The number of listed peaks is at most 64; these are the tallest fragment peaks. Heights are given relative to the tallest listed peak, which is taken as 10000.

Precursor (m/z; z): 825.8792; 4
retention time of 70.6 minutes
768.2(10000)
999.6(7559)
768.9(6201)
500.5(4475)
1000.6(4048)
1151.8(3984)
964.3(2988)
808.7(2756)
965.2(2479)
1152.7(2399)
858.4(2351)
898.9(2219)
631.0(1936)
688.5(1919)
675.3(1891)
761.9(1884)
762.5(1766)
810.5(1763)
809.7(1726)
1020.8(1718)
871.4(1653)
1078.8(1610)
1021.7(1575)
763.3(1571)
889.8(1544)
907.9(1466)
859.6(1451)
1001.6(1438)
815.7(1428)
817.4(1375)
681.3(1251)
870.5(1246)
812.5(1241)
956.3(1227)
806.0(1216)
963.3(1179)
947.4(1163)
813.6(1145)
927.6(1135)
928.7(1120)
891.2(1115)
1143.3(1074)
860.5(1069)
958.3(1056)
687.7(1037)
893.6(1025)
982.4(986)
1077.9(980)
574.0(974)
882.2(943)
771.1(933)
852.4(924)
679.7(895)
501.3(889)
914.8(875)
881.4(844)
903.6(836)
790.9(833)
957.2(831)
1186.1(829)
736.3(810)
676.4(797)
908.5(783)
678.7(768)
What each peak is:
y5+: 675.3
y8+: 999.6
y8++: 500.5
y13++: 808.7
b12++: 688.5
b13++: 761.9
b16++: 964.3
b18++: 1077.9
b19++: 1151.8
y8+ isotope: 1000.6
Top hit: ADNNFNKEQQN[Deamidated]AFYEILNM[Oxidation]PNLNEEQR, probability 0.25; or ADNNFNKEQQ[Deamidated]NAFYEILNM[Oxidation]PNLNEEQR, probability 0.20; or ADNNFNKEQ[Deamidated]QNAFYEILNM[Oxidation]PNLNEEQR, probability 0.15; or ADN[Deamidated]NFNKEQQNAFYEILNM[Oxidation]PNLNEEQR, probability 0.10
Positional isomers that this scan does not fully resolve.
Observed mass: 3299.488 Da

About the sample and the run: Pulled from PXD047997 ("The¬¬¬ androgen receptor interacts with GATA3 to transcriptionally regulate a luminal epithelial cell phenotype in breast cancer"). Sample species: Homo sapiens. Recorded for this sample: material: breast cancer cell line chromatin; extract: chromatin immunoprecipitation (RIME). Proteins were cut into peptides with trypsin. Acquired on LTQ Orbitrap Velos with CID. The fragment scans are low resolution (about ±0.5 m/z).